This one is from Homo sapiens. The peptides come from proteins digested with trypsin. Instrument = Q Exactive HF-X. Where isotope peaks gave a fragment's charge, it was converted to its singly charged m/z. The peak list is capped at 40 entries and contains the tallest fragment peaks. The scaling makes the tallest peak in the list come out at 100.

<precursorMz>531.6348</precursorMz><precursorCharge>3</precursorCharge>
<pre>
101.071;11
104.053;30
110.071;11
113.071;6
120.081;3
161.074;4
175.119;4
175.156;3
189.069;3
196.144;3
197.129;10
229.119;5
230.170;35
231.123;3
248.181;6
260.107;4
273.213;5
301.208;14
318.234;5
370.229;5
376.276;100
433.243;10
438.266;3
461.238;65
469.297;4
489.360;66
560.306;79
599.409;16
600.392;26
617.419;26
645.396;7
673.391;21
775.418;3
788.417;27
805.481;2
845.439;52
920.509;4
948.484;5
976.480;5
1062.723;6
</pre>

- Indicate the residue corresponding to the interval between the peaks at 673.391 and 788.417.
  The step is 115.026; asparagine (N) with deamidation has residue mass 115.027 and matches it.

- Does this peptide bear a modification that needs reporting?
  Yes, as follows: a TMT 6/10/11-plex tag on the N-terminus, carbamidomethylation on C2, deamidation on N5 and a TMT 6/10/11-plex tag on K10.

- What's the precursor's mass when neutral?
  1591.883 Da [(m/z − 1.00728) × 3].

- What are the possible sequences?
  [+229.1629]-AC[+57.0215]VIN[+0.9840]GMQLK[+229.1629] (very strong)

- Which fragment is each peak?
  101.07: immonium Q
104.05: immonium M
161.07: int GM-CO
189.07: int GM
229.12: int IN[+0.9840]
230.17: tag ion
260.11: int C[+57.0215]V
273.21: a(1)
301.21: b(1)
376.28: y(1)
433.24: a(2)
461.24: b(2)
489.36: y(2)
560.31: b(3)
599.41: y(3)-H2O
600.39: y(3)-NH3
617.42: y(3)
645.40: a(4)
673.39: b(4)
788.42: b(5)
805.48: y(5)
845.44: b(6)
920.51: y(6)
948.48: a(7)
976.48: b(7)

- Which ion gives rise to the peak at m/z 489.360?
  m/z 489.360 is labelled y(2), which refers to the last 2 residues (LK), charge 1+.